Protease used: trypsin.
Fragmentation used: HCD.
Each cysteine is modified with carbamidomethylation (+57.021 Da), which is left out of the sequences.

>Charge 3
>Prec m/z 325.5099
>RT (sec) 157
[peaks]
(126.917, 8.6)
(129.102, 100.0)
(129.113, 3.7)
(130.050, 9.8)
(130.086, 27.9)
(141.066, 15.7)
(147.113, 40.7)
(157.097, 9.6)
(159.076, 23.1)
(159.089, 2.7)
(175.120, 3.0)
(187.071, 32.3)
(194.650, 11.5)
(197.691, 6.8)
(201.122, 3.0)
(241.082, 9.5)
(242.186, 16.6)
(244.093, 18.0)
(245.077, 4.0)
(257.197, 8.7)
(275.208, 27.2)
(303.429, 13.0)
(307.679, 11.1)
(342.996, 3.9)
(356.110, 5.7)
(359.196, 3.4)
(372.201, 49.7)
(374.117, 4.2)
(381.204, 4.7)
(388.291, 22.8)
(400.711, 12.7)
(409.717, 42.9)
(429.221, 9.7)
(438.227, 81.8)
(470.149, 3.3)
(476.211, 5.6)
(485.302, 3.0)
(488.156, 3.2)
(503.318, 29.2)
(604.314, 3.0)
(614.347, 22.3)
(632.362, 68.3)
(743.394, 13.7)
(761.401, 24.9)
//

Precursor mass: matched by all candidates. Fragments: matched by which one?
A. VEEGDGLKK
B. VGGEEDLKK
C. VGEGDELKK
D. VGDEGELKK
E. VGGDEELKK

Result: B, VGGEEDLKK.

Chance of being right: 99%
Fragment ions: {"129.102": "a2", "130.086": "y1-17", "147.113": "y1", "157.097": "b2", "159.076": "GE-28 internal", "187.071": "GE internal", "194.650": "y3^2", "242.186": "LK internal", "244.093": "GGE internal", "245.077": "ED internal", "257.197": "y2-18", "275.208": "y2", "307.679": "y5-18^2", "356.110": "EED-18 internal", "372.201": "y6-18^2", "374.117": "EED internal", "381.204": "y6^2", "388.291": "y3", "400.711": "y7-18^2", "409.717": "y7^2", "429.221": "y8-18^2", "438.227": "y8^2", "503.318": "y4", "614.347": "y5-18", "632.362": "y5", "743.394": "y6-18", "761.401": "y6"}